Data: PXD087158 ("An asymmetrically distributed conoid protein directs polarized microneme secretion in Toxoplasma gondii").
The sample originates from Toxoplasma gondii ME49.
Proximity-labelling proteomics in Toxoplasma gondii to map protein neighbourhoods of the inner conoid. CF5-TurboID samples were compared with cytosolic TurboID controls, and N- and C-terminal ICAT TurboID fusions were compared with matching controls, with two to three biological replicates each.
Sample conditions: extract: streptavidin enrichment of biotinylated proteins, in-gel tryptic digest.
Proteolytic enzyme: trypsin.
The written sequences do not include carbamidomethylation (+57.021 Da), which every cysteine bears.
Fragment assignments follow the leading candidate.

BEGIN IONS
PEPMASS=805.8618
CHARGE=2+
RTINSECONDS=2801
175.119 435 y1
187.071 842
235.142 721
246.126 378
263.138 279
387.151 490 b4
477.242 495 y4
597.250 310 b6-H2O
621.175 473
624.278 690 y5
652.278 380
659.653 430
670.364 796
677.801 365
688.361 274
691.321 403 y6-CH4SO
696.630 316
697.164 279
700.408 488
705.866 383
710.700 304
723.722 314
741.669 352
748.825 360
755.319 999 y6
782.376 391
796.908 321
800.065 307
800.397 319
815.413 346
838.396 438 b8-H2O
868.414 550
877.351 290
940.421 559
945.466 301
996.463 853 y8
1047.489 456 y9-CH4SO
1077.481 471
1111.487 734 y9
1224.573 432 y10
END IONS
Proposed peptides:
#1 EAGELDQLMM(ox)SSQR	very high
Modifications: oxidation on M10; Precursor error: +0.9 ppm; Share of listed intensity explained: 37%; Bonds covered: 7 of 13; Protein: AP2 domain transcription factor AP2X-7 (AP2X7, S8GDK2); Species: Toxoplasma gondii; Precursor neutral mass: 1609.709 Da